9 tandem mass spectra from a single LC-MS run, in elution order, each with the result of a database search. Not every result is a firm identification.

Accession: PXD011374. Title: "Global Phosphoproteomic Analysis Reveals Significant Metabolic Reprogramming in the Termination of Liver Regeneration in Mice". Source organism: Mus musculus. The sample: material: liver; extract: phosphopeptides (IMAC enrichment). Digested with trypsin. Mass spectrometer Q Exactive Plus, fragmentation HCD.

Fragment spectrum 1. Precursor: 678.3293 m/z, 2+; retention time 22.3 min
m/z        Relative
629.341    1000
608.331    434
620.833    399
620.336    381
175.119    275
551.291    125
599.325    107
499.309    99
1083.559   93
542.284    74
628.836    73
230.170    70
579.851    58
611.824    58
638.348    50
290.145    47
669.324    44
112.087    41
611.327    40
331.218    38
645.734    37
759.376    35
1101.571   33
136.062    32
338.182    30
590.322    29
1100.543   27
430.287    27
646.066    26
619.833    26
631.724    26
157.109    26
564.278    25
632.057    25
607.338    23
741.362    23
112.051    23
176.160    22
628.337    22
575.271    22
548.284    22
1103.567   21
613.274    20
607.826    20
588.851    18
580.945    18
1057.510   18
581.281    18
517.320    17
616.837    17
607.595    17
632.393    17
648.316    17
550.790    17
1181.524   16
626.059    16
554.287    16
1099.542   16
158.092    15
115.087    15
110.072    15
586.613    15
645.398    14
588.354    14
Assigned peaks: 175.119 y1 +R, 290.145 y2 +D, 759.376 y6, 331.218 b1 +[TMT6plex]-T, 430.287 b2 +V, 157.109 y1-H2O, 158.092 y1-NH3, 741.362 y6-H2O, 499.309 b3-H3PO4, 1083.559 b8-H3PO4, 542.284 b8-H3PO4^2, 629.341 precursor-H3PO4^2, 669.324 precursor-H2O^2, 112.087 immonium R-NH3, 230.170 tag ion
Match: [TMT6plex]-TVS[Phospho]PSREDR - possible, 50%; else [TMT6plex]-TVSPS[Phospho]REDR - possible, 50%
The doubt is over which residue is modified.
Protein match: Acetyl-CoA carboxylase 2 (Acacb, E9Q4Z2)
Position in protein: 134-142

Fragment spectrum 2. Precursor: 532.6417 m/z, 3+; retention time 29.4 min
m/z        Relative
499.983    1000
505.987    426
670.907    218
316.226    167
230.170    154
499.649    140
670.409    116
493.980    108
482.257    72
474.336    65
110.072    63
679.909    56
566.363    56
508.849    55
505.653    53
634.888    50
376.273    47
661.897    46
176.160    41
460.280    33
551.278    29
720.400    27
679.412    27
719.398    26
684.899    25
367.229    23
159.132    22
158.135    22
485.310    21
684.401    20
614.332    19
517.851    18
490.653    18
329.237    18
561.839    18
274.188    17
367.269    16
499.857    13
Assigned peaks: 376.273 y1 +K[TMT6plex], 367.269 y2^2 +K[TMT6plex], 474.336 y4^2 +TL, 367.229 b1 +[TMT6plex]-H, 482.257 b2 +D, 508.849 y5-H3PO4^2, 566.363 y6-H3PO4^2, 551.278 b3-H3PO4, 561.839 b6-H3PO4^2, 499.983 precursor-H3PO4^3, 110.072 immonium H, 230.170 tag ion
Match: [TMT6plex]-HDS[Phospho]TLK[TMT6plex]K[TMT6plex] - probable, 95%; else [TMT6plex]-HDST[Phospho]LK[TMT6plex]K[TMT6plex] - unlikely, 5%
The doubt is over which residue is modified.
Mods: a TMT 6/10/11-plex tag on the N-terminus, phosphorylation on S3, a TMT 6/10/11-plex tag on K6 and a TMT 6/10/11-plex tag on K7
Chemical formula: C59[13C]12H122N14[15N]3O21P
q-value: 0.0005
Protein match: Monocarboxylate transporter 2 (Slc16a7, O70451)
Position in protein: 216-222
Residues whose order the peaks leave open: T4-L5

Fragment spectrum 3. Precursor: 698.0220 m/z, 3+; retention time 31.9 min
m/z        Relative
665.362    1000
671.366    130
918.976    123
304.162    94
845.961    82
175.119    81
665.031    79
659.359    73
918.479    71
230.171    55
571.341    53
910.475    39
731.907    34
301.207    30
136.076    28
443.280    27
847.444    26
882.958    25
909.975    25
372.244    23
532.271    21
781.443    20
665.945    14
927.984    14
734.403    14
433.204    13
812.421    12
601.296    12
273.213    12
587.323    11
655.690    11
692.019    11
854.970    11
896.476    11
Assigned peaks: 175.119 y1 +R, 304.162 y2 +E, 433.204 y3 +E, 532.271 y4 +V, 301.207 b1 +[TMT6plex]-A, 372.244 b2 +A, 443.280 b3 +A, 571.341 b4 +Q, 734.403 b5 +Y, 601.296 y5-H3PO4, 587.323 y8-H3PO4^2, 847.444 y13-H3PO4^2, 731.907 b10-H3PO4^2, 781.443 b11-H3PO4^2, 845.961 b12-H3PO4^2, 910.475 b13-H3PO4^2, 273.213 a1, 665.362 precursor-H3PO4^3, 692.019 precursor-H2O^3, 136.076 immonium Y, 230.171 tag ion
Match: [TMT6plex]-AAAQYSSQK[TMT6plex]S[Phospho]VEER - likely, 75%; else [TMT6plex]-AAAQYSS[Phospho]QK[TMT6plex]SVEER - unlikely, 20%
The doubt is over which residue is modified.
Protein match: Plakophilin-2 (Pkp2, Q9CQ73)
Position in protein: 126-139

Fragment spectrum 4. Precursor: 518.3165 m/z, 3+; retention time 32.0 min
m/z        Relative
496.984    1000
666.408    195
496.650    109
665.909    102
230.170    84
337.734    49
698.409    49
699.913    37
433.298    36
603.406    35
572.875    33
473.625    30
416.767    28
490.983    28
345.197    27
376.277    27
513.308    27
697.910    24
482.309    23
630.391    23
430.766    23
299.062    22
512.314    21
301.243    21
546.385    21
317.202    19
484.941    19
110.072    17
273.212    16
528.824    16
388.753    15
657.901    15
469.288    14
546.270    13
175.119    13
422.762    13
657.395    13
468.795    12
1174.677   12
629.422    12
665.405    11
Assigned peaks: 376.277 y1 +K[TMT6plex], 433.298 y2 +G, 546.385 y3 +L, 345.197 b1 +[TMT6plex]-D, 430.766 b4^2 +K[TMT6plex]GT, 629.422 y4-CH4SO, 317.202 a1, 496.984 precursor-CH4SO^3, 512.314 precursor-H2O^3, 230.170 tag ion
Match: [TMT6plex]-DK[TMT6plex]GTM[Oxidation]LGK[TMT6plex] - probable, 90%
Mods: a TMT 6/10/11-plex tag on the N-terminus, a TMT 6/10/11-plex tag on K2, oxidation on M5 and a TMT 6/10/11-plex tag on K8
Chemical formula: C59[13C]12H124N13[15N]3O19S
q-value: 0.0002
Protein match: Carbamoyl-phosphate synthase [ammonia], mitochondrial (Cps1, Q8C196)
Position in protein: 175-182
Residues whose order the peaks leave open: K2-T4

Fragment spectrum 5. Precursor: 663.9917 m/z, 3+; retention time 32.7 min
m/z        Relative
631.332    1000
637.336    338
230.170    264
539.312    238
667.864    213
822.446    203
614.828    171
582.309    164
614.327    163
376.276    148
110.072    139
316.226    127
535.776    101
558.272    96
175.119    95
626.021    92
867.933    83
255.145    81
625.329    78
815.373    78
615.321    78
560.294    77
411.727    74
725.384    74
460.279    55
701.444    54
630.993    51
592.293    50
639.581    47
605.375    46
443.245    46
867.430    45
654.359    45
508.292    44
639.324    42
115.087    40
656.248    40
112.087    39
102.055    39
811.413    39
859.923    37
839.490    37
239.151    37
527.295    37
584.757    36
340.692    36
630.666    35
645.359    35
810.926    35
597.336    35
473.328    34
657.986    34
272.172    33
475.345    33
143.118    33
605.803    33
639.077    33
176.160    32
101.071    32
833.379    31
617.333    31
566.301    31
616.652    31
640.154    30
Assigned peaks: 175.119 y1 +R, 272.172 y2 +P, 527.295 y5 +PAS, 822.446 y8 +PPT, 411.727 y8^2, 539.312 y10^2 +VR, 667.864 y13^2 +AGE, 656.248 b4, 255.145 y2-NH3, 443.245 b3-H3PO4, 558.272 b4-H3PO4, 815.373 b7-H3PO4, 535.776 b9-H3PO4^2, 631.332 precursor-H3PO4^3, 657.986 precursor-H2O^3, 102.055 immonium E, 112.087 immonium R-NH3, 230.170 tag ion
Match: [TMT6plex]-SGS[Phospho]DAGEVRPPTPASPR - possible, 55%; else [TMT6plex]-S[Phospho]GSDAGEVRPPTPASPR - possible, 40%
The doubt is over which residue is modified.
Protein match: Signal-induced proliferation-associated protein 1 (Sipa1, P46062)
Position in protein: 51-67

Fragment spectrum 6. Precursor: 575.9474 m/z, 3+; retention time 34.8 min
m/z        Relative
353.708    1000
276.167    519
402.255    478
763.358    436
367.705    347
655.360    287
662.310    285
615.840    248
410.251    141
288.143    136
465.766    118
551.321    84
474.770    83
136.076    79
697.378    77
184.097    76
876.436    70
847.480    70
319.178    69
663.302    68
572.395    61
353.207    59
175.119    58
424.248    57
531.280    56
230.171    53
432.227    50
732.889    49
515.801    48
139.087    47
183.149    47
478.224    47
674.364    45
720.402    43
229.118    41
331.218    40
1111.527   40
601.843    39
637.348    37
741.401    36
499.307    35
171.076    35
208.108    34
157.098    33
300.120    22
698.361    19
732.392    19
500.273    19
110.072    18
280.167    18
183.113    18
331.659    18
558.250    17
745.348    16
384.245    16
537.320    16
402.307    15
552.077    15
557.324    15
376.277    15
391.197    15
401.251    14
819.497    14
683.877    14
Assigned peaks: 175.119 y1 +R, 276.167 y2 +T, 391.197 y3 +D, 478.224 y4 +S, 288.143 y5^2 +P, 662.310 y6 +S, 331.659 y6^2, 763.358 y7 +T, 876.436 y8 +L, 331.218 b1 +[TMT6plex]-T, 402.255 b2 +A, 499.307 b3 +P, 558.250 y5-NH3, 745.348 y7-H2O, 384.245 b2-H2O, 655.360 b5-H3PO4, 300.120 internal-PSD, 230.171 tag ion
Match: [TMT6plex]-TAPSS[Phospho]PLTSPSDTR - likely, 75%; else [TMT6plex]-TAPS[Phospho]SPLTSPSDTR - unlikely, 25%
The doubt is over which residue is modified.
Protein match: Testis-expressed protein 2 (Tex2, Q6ZPJ0)
Position in protein: 261-274

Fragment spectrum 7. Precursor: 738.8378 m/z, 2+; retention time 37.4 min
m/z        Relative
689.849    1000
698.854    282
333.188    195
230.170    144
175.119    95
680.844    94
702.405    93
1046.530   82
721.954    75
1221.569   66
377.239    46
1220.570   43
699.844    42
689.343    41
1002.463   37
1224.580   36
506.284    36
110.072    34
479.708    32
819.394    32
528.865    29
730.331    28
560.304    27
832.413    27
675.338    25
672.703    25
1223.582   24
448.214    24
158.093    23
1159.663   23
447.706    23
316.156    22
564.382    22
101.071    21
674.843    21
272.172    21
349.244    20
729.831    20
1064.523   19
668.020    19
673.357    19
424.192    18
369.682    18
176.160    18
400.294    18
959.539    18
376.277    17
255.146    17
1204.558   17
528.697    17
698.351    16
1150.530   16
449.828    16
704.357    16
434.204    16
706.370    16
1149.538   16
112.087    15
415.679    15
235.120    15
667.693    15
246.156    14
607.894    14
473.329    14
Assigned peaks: 175.119 y1 +R, 246.156 y2 +A, 333.188 y3 +S, 448.214 y4 +D, 675.338 y6 +QV, 819.394 y8 +GS, 377.239 b1 +[TMT6plex]-F, 158.093 y1-NH3, 1002.463 y11-H3PO4, 560.304 b4-H3PO4, 704.357 b6-H3PO4, 832.413 b7-H3PO4, 349.244 a1, 689.849 precursor-H3PO4^2, 729.831 precursor-H2O^2, 730.331 precursor-NH3^2, 101.071 immonium Q, 112.087 immonium R-NH3, 230.170 tag ion
Match: [TMT6plex]-FGGS[Phospho]GSQVDSAR - probable, 95%
Mods: a TMT 6/10/11-plex tag on the N-terminus and phosphorylation on S4
Chemical formula: C55[13C]4H95N17[15N]O24P
Protein match: 26S proteasome non-ATPase regulatory subunit 2 (Psmd2, Q8VDM4)
Position in protein: 358-369
Residues whose order the peaks leave open: G2-S4, G5-S6, Q7-V8

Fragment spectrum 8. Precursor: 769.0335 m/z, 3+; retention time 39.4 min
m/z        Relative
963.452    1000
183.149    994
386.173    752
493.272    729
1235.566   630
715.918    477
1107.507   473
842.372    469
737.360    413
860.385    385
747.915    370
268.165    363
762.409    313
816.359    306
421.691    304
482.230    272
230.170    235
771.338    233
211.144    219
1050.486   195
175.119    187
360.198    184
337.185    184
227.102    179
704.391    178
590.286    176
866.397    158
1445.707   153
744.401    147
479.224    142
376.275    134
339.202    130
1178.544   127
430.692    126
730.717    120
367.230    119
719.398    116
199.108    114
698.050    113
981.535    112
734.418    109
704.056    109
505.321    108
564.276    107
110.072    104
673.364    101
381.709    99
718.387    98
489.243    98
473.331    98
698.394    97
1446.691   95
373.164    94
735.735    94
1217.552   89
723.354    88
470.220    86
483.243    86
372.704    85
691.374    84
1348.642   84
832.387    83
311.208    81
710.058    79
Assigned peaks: 175.119 y1 +R, 360.198 y3 +QG, 489.243 y4 +E, 590.286 y5 +T, 737.360 y6 +F, 866.397 y7 +E, 963.452 y8 +P, 482.230 y8^2, 1050.486 y9 +S, 1107.507 y10 +G, 1178.544 y11 +A, 1235.566 y12 +G, 1348.642 y13 +I, 1445.707 y14 +P, 723.354 y14^2, 367.230 b1 +[TMT6plex]-H, 860.385 b6, 430.692 b6^2, 479.224 b7^2 +P, 564.276 b9^2 +IG, 1217.552 y12-H2O, 493.272 b3-H3PO4, 691.374 b5-H3PO4, 771.338 b5-H2O, 386.173 b5-H2O^2, 762.409 b6-H3PO4, 842.372 b6-H2O, 381.709 b6-H3PO4^2, 421.691 b6-H2O^2, 470.220 b7-H2O^2, 832.387 a6, 183.149 internal-PI-CO, 199.108 internal-PT, 211.144 internal-PI, 227.102 internal-PE, 268.165 internal-PIG, 339.202 internal-APIG, 110.072 immonium H, 230.170 tag ion
Match: [TMT6plex]-HGS[Phospho]PTAPIGAGSPEFTEQGR - confident, 99%
Mods: a TMT 6/10/11-plex tag on the N-terminus and phosphorylation on S3
Chemical formula: C93[13C]4H151N27[15N]O35P
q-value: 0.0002
Protein match: Pleckstrin homology domain-containing family A member 7 (Plekha7, Q3UIL6)
Position in protein: 531-550
Residues whose order the peaks leave open: G2-A6, Q18-G19

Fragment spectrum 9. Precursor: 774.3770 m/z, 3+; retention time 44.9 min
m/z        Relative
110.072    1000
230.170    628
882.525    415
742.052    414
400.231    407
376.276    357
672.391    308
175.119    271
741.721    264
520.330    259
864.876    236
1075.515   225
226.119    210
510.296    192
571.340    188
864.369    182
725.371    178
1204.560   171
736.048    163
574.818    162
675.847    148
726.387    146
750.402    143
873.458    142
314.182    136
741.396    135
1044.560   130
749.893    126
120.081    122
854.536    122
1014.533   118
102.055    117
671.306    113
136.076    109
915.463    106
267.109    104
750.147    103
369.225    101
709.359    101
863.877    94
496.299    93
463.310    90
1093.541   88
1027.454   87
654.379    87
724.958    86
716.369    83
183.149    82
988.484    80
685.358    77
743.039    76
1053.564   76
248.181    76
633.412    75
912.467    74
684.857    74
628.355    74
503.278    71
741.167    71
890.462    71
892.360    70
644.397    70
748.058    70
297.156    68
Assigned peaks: 175.119 y1 +R, 400.231 y3 +PQ, 571.340 b4, 672.391 b5 +T, 882.525 b7 +PL, 510.296 b8^2 +H, 574.818 b9^2 +E, 675.847 b11^2 +SD, 726.387 y7-H3PO4, 873.458 y8-H3PO4, 988.484 y9-H3PO4, 1075.515 y10-H3PO4, 1204.560 y11-H3PO4, 654.379 b5-H2O, 912.467 b16-H3PO4^2, 644.397 a5, 854.536 a7, 741.721 precursor-H3PO4^3, 226.119 internal-PQ, 267.109 internal-HE, 102.055 immonium E, 110.072 immonium H, 120.081 immonium F, 230.170 tag ion, 742.052 precursor-H3PO4^3+i
Match: [TMT6plex]-GGLNTPLHESDFSGVT[Phospho]PQR - likely, 75%; else [TMT6plex]-GGLNTPLHESDFS[Phospho]GVTPQR - unlikely, 20%
The doubt is over which residue is modified.